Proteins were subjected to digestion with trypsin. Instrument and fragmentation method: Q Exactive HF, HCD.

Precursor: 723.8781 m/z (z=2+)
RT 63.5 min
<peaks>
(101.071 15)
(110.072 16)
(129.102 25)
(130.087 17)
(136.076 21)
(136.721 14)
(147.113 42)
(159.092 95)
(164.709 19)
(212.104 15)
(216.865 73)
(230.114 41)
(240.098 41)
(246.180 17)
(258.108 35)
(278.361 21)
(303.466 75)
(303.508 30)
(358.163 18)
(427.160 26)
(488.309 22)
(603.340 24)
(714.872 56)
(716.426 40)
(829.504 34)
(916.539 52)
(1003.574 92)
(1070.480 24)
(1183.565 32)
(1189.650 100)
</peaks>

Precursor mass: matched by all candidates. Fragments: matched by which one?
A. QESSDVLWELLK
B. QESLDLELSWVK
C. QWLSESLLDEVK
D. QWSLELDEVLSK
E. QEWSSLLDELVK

Candidate E. Matched b and y fragment ions: 3 for A, 4 for B, 4 for C, 1 for D and 10 for E.

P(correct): 99%
Ions assigned: y1+ at 147.113, y2+ at 246.180, y4+ at 488.309, y5+ at 603.340, y6+ at 716.426, y7+ at 829.504, y8+ at 916.539, y9+ at 1003.574, y10+ at 1189.650, b2+ at 258.108, y1-H2O+ at 129.102, y1-NH3+ at 130.087, b2-H2O+ at 240.098, b3-NH3+ at 427.160, b9-H2O+ at 1070.480, b10-H2O+ at 1183.565, a1+ at 101.071, a2+ at 230.114, prec-H2O++ at 714.872, internal LDE at 358.163, immonium W at 159.092